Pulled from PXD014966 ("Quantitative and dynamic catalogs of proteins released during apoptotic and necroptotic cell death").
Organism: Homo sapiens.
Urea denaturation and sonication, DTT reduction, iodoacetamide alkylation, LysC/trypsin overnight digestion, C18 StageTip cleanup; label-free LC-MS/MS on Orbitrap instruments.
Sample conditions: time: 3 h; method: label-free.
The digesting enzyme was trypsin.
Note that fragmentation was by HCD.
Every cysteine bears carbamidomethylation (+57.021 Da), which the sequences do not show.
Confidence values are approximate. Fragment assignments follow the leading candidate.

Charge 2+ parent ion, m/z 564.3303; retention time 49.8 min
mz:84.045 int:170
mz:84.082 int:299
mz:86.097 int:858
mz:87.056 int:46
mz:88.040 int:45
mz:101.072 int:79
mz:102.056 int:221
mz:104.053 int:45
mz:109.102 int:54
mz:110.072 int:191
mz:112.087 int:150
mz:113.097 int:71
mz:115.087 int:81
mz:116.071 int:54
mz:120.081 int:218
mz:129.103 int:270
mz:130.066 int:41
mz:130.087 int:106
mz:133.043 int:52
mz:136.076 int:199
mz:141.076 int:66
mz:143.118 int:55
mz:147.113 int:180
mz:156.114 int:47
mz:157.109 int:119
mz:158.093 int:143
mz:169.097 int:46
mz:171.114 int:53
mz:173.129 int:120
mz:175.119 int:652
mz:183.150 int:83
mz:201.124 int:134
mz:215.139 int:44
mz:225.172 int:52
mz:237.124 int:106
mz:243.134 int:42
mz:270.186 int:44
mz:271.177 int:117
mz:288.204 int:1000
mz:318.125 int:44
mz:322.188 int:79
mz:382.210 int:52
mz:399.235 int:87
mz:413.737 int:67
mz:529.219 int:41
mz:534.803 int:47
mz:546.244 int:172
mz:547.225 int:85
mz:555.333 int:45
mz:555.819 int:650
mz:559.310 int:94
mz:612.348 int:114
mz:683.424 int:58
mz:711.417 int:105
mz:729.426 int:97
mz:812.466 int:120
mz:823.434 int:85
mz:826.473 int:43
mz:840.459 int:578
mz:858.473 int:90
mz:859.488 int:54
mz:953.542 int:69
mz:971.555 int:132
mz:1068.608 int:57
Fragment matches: 84.045: immonium E-18 | 86.097: immonium L/I | 87.056: immonium N | 102.056: immonium E | 112.087: immonium R-17 | 157.109: y1-18 | 158.093: y1-17 | 175.119: y1 | 215.139: IE-28 internal | 243.134: IE internal | 271.177: y2-17 | 288.204: y2 | 382.210: b3-17 | 399.235: b3 | 555.819: precursor-17^2 | 612.348: b5 | 683.424: a6 | 711.417: b6 | 729.426: y6 | 812.466: a7 | 823.434: b7-17 | 840.459: b7 | 858.473: y7 | 953.542: b8 | 971.555: y8
Proposed peptide: RIEVNVELR, confident, 99%
Chemical formula: C48H86N16O15
Share of listed intensity explained: 62%
Backbone bonds with an ion: 7 of 8
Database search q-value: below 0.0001
Taxon: Homo sapiens
Precursor neutral mass: 1126.646 Da
Order not shown by the fragments: V4-N5